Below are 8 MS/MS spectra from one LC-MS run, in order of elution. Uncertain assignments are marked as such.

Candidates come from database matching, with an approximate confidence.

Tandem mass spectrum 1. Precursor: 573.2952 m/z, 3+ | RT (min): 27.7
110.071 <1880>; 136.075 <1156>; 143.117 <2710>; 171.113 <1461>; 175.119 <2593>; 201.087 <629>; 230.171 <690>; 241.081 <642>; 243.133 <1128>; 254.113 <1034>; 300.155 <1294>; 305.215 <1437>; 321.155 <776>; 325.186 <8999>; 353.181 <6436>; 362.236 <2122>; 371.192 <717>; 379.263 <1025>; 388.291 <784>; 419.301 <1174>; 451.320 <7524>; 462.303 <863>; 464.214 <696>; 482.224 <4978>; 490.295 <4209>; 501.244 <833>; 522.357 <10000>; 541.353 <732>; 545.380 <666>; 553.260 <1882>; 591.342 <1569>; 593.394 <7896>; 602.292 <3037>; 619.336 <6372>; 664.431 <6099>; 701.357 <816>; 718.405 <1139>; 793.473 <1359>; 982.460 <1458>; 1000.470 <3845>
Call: [+304.2071]-GQEVET[-18.0106]SVTYYR (confidence 45%); or [+304.2071]-GQEVETS[-18.0106]VTYYR (confidence 25%); or [+304.2071]-GQEVE[-18.0106]TSVTYYR (confidence 20%)
Localization is not certain.
Peak identities, taking the likeliest candidate: {"136.075": "Y immonium", "175.119": "y1", "305.215": "cleaved tag", "321.155": "y2-NH3", "362.236": "b1", "371.192": "int. T[-18.0106]SVT", "462.303": "a2", "490.295": "b2", "501.244": "y3", "591.342": "a3", "602.292": "y4", "619.336": "b3", "701.357": "y5", "718.405": "b4", "982.460": "y8-H2O", "1000.470": "y8"}

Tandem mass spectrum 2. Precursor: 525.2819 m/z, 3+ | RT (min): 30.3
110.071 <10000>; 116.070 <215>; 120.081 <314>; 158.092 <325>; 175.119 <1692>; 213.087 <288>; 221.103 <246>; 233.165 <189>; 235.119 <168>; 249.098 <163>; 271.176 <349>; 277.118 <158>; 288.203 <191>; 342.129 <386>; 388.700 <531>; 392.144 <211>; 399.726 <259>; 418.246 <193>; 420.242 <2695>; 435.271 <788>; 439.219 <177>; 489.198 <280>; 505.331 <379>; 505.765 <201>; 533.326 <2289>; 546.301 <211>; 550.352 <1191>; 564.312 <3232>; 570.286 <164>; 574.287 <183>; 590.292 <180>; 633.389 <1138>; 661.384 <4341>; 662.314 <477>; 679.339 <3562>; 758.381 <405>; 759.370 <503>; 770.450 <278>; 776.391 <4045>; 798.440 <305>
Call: [+304.2071]-DLQHPN[+0.9840]EFIR (confidence 99%)
Formula: C64[13C]7H109N17[15N]2O21
Calculated monoisotopic mass: 1572.8221 Da
Order not fixed by the main ion series: none
Peak identities: {"110.071": "H immonium", "120.081": "F immonium", "158.092": "y1-NH3", "175.119": "y1", "213.087": "int. PN[+0.9840]", "235.119": "int. HP", "271.176": "y2-NH3", "277.118": "int. EF", "288.203": "y2", "342.129": "int. PN[+0.9840]E", "388.700": "y6++", "392.144": "int. N[+0.9840]EF", "399.726": "b4++", "418.246": "y3-NH3", "420.242": "b1", "435.271": "y3", "489.198": "int. PN[+0.9840]EF", "505.331": "a2", "505.765": "b6++", "533.326": "b2", "546.301": "y4-H2O", "564.312": "y4", "570.286": "b7++", "633.389": "a3", "661.384": "b3", "662.314": "y5-NH3", "679.339": "y5", "758.381": "y6-H2O", "759.370": "y6-NH3", "770.450": "a4", "776.391": "y6", "798.440": "b4"}

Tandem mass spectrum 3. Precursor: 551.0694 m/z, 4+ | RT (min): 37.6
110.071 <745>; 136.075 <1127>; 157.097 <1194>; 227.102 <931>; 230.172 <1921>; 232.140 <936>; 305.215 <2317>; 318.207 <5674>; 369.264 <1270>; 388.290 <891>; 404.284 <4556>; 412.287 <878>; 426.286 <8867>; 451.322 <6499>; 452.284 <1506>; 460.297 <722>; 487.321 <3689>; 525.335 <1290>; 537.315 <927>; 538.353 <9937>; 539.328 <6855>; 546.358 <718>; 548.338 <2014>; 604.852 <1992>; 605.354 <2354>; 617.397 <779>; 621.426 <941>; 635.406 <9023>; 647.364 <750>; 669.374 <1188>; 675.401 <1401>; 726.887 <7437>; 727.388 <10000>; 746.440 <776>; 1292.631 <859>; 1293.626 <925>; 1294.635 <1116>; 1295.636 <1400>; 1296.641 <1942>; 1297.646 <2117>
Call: [+304.2071]-K[+304.2071]NPEMEDLPSK[+304.2071] selected as M+1 (confidence 99%)
Formula: C78[13C]21H165N17[15N]6O29S
Calculated monoisotopic mass: 2199.2391 Da
Order not fixed by the main ion series: P3-E4
Peak identities: {"227.102": "int. PE", "305.215": "cleaved tag", "318.207": "y3++", "369.264": "b1++", "426.286": "b2++", "451.322": "y1", "538.353": "y2", "539.328": "b4++", "604.852": "b5++", "605.354": "b5++ iso1", "617.397": "y3-H2O", "635.406": "y3", "669.374": "b6++", "726.887": "b7++", "727.388": "b7++ iso1"}

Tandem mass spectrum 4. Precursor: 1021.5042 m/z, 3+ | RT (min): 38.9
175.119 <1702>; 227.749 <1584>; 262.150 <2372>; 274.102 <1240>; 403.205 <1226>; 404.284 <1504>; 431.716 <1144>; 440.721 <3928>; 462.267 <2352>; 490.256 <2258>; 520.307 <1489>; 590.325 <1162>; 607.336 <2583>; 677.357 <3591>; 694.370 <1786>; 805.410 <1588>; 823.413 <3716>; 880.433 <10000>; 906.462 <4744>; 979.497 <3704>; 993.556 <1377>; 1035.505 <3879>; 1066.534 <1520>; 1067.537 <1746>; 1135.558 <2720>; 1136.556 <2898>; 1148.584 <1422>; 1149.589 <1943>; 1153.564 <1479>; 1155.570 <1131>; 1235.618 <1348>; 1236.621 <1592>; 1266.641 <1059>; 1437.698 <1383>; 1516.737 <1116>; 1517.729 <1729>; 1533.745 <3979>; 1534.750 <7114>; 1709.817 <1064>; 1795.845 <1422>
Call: [+304.2071]-SQSSEGVSSLSSSPSNSLETQSQSLSR selected as M+2 (confidence 98%)
Formula: C116[13C]7H207N35[15N]2O53
Calculated monoisotopic mass: 3059.4815 Da
Order not fixed by the main ion series: S1-Q2, P14-N16, S24-L25
Peak identities: {"175.119": "y1", "262.150": "y2", "274.102": "int. SEG", "462.267": "y4", "520.307": "b2", "590.325": "y5", "607.336": "b3", "677.357": "y6", "694.370": "b4", "805.410": "y7", "823.413": "b5", "880.433": "b6", "906.462": "y8", "979.497": "b7", "1035.505": "y9", "1066.534": "b8", "1067.537": "b8 iso1", "1135.558": "b9-H2O", "1136.556": "b9-H2O iso1", "1148.584": "y10", "1149.589": "y10 iso1", "1153.564": "b9", "1235.618": "y11", "1236.621": "y11 iso1", "1266.641": "b10", "1516.737": "y14-NH3", "1517.729": "y14-NH3 iso1", "1533.745": "y14", "1534.750": "y14 iso1"}

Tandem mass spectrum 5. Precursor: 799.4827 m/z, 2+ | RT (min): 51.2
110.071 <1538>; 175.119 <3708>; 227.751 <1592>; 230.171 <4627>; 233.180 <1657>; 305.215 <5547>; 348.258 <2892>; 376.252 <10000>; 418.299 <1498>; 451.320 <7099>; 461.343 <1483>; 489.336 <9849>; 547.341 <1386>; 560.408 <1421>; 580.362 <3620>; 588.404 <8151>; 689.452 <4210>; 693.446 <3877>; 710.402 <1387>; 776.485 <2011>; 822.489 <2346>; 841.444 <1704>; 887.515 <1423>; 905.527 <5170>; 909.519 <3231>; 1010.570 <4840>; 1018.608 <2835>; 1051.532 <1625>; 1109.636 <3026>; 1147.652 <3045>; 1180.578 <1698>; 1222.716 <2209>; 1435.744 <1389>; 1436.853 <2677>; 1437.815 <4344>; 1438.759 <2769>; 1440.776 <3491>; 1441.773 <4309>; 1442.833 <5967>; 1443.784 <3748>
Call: [+304.2071]-ALVTSELEK[+304.2071] (confidence 99%)
Formula: C59[13C]14H126N12[15N]4O22
Calculated monoisotopic mass: 1596.9584 Da
Order not fixed by the main ion series: none
Peak identities: {"305.215": "cleaved tag", "348.258": "a1", "376.252": "b1", "451.320": "y1", "461.343": "a2", "489.336": "b2", "560.408": "a3", "580.362": "y2", "588.404": "b3", "689.452": "b4", "693.446": "y3", "776.485": "b5", "822.489": "y4", "887.515": "b6-H2O", "905.527": "b6", "909.519": "y5", "1010.570": "y6", "1018.608": "b7", "1109.636": "y7", "1147.652": "b8", "1222.716": "y8"}

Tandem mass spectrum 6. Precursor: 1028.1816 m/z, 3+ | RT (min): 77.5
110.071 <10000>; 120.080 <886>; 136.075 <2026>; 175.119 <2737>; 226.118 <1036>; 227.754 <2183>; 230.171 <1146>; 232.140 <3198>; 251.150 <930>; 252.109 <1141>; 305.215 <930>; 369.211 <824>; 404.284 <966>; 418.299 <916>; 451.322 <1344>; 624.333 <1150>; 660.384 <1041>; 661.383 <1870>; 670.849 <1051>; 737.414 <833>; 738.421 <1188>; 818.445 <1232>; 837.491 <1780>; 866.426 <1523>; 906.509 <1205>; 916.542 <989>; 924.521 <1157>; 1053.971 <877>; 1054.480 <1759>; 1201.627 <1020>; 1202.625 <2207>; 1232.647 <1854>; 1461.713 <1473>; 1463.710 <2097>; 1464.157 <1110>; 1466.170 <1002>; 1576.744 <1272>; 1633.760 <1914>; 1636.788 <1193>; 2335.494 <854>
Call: [+304.2071]-TMSIVSYNHLGNNDGEN[+0.9840]LSAPLQFR (confidence 40%); or [+304.2071]-TMSIVSYN[+0.9840]HLGNNDGENLSAPLQFR (confidence 30%)
Localization is not certain.
Peak identities, taking the likeliest candidate: {"110.071": "H immonium", "120.080": "F immonium", "136.075": "Y immonium", "175.119": "y1", "305.215": "cleaved tag", "369.211": "int. LSAP", "624.333": "b3", "660.384": "y5", "737.414": "b4", "818.445": "y7", "1232.647": "y11", "1461.713": "y13"}

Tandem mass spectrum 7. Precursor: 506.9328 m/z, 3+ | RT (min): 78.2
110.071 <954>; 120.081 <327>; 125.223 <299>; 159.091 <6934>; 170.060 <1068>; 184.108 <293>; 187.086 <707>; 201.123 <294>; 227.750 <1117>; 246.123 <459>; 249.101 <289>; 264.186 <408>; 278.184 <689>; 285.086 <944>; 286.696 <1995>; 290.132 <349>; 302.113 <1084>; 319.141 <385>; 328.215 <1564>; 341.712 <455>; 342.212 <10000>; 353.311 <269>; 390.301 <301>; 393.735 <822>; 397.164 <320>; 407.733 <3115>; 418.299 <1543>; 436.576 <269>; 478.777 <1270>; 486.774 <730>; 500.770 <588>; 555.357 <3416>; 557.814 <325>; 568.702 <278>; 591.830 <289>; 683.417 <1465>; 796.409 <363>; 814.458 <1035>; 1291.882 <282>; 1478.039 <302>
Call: [+304.2071]-LHQMWLSWN (confidence 99%)
Formula: C65[13C]7H104N16[15N]2O16S
Calculated monoisotopic mass: 1517.7774 Da
Order not fixed by the main ion series: L6-S7, W8-N9
Peak identities: {"110.071": "H immonium", "159.091": "W immonium", "201.123": "int. LS", "278.184": "b2++", "302.113": "y2-NH3", "319.141": "y2", "342.212": "b3++", "390.301": "a1", "397.164": "int. HQM", "407.733": "b4++", "418.299": "b1", "500.770": "b5++", "555.357": "b2", "591.830": "b7-H2O++", "683.417": "b3", "814.458": "b4"}

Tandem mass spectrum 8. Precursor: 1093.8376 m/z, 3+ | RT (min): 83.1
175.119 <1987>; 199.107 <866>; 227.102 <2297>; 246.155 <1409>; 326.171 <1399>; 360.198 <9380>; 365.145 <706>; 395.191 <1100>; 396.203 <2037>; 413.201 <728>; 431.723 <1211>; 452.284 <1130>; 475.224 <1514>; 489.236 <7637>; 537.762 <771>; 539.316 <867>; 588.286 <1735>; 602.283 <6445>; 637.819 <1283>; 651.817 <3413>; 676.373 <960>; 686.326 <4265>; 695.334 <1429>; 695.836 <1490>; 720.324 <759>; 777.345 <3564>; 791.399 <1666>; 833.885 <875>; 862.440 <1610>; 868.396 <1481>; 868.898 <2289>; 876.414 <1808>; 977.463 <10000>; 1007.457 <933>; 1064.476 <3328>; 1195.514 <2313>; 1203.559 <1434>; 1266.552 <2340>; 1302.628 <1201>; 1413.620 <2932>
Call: [+304.2071]-FSHDADPEVSYNSIFAMGMVGSGTN[+0.9840]NAR (confidence 90%); or [+304.2071]-FSHDADPEVSYNSIFAMGMVGSGTNN[+0.9840]AR (confidence 10%)
Localization is not certain.
Formula: C134[13C]7H212N36[15N]2O48S2
Calculated monoisotopic mass: 3278.4933 Da
Order not fixed by the main ion series: Y11-N12, S13-I14, S22-T24
Peak identities, taking the likeliest candidate: {"175.119": "y1", "199.107": "int. PE-CO", "227.102": "int. PE", "246.155": "y2", "326.171": "int. PEV", "360.198": "y3", "365.145": "int. SYN", "396.203": "b4++", "413.201": "int. PEVS", "431.723": "b5++", "452.284": "b1", "475.224": "y4", "489.236": "b6++", "537.762": "b7++", "539.316": "b2", "602.283": "b8++", "651.817": "b9++", "676.373": "b3", "686.326": "b10-H2O++", "695.334": "b10++", "695.836": "b10++ iso1", "720.324": "y7", "777.345": "y8", "791.399": "b4", "833.885": "b12++", "862.440": "b5", "868.396": "b13-H2O++", "868.898": "b13-H2O++ iso1", "876.414": "y9", "977.463": "b6", "1007.457": "y10", "1064.476": "y11", "1195.514": "y12", "1203.559": "b8", "1266.552": "y13", "1302.628": "b9", "1413.620": "y14"}

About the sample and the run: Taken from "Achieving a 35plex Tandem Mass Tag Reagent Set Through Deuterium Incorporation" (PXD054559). Biological source: Homo sapiens. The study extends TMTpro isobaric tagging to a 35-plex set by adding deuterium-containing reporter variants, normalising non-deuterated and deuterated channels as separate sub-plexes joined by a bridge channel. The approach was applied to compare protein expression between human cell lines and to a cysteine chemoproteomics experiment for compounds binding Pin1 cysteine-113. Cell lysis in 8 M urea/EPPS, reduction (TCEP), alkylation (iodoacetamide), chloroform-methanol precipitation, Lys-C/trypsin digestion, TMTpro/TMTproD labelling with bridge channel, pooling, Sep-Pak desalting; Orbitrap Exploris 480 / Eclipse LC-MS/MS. Digestion enzyme: trypsin. Fragmented using HCD.